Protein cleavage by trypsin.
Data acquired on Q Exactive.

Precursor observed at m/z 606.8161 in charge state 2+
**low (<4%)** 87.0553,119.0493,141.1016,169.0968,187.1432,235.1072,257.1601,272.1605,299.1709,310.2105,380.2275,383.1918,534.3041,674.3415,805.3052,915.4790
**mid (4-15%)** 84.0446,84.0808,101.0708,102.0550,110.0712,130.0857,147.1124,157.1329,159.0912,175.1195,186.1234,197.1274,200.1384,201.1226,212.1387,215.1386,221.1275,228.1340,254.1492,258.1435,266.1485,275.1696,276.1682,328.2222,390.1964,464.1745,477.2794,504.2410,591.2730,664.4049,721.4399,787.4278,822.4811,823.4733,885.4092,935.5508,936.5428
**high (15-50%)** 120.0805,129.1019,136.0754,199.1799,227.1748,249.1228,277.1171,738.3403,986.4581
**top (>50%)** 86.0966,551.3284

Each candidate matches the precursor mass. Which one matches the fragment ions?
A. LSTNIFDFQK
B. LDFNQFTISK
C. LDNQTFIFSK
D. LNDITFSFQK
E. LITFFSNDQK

Choice E, LITFFSNDQK.

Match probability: 0.99
Identified fragments: imm L/I (86.0966), a2 (199.1799), imm F (120.0805), int TF (249.1228), y1-H2O (129.1019), y8 (986.4581), y6 (738.3403), b2 (227.1748), imm K-NH3 (84.0808), y5 (591.2730), int TF-CO (221.1275), y1 (147.1124), int IT (215.1386), imm Q-NH3 (84.0446), y7 (885.4092), y2-NH3 (258.1435), y3 (390.1964), imm Q (101.0708), y1-NH3 (130.0857), y4 (504.2410), y2 (275.1696), int IT-H2O (197.1274), b3 (328.2222), int FSND (464.1745), int IT-CO (187.1432), y2-H2O (257.1601), b3-H2O (310.2105), imm N (87.0553), int FS (235.1072)